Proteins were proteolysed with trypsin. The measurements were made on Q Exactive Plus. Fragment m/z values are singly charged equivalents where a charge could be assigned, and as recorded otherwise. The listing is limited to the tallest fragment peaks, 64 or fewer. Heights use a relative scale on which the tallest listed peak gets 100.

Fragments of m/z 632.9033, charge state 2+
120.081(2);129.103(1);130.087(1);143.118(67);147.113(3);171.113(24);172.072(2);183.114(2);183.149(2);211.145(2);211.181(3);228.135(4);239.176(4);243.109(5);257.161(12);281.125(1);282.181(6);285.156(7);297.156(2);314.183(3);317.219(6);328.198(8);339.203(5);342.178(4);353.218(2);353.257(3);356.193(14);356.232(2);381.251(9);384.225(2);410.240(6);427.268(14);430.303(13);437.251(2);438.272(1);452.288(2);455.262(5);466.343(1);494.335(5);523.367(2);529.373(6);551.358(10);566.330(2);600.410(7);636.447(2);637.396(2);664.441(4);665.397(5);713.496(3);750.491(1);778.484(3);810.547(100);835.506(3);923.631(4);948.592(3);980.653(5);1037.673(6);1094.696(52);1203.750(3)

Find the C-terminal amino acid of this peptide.
Lysine, symbol K.

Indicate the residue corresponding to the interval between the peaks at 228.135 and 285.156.
The gap equals 57.021 and corresponds to glycine (G), which has a residue mass of 57.021.

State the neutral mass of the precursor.
Subtract 1.00728 from the m/z and multiply the result by 2: 1263.792 Da.

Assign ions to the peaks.
129.103: y1-H2O | 130.087: y1-NH3 | 143.118: a2 | 147.113: y1 | 171.113: b2 | 172.072: GGG internal | 183.149: LP-CO internal | 211.145: LP internal | 228.135: b3 | 257.161: a4 | 282.181: PLA internal | 285.156: b4 | 314.183: a5 | 317.219: y3 | 342.178: b5 | 381.251: GLPL internal | 427.268: a6 | 430.303: y4 | 437.251: b6-H2O | 455.262: b6 | 494.335: PLAVL internal | 529.373: y5 | 551.358: PLAVLG internal | 600.410: y6 | 665.397: b8 | 713.496: y7 | 810.547: y8 | 835.506: b10 | 923.631: y9 | 948.592: b11 | 980.653: y10 | 1037.673: y11 | 1094.696: y12

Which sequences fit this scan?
{"AVGGGLPLAVLGIK": "99%"}

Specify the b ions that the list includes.
b2, b3, b4, b5, b6, b8, b10 and b11.

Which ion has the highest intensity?
It is y8 at m/z 810.547: the last 8 residues (PLAVLGIK), charge 1+.

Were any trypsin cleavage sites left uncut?
Zero missed sites.

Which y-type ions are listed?
y1, y3, y4, y5, y6, y7, y8, y9, y10, y11 and y12.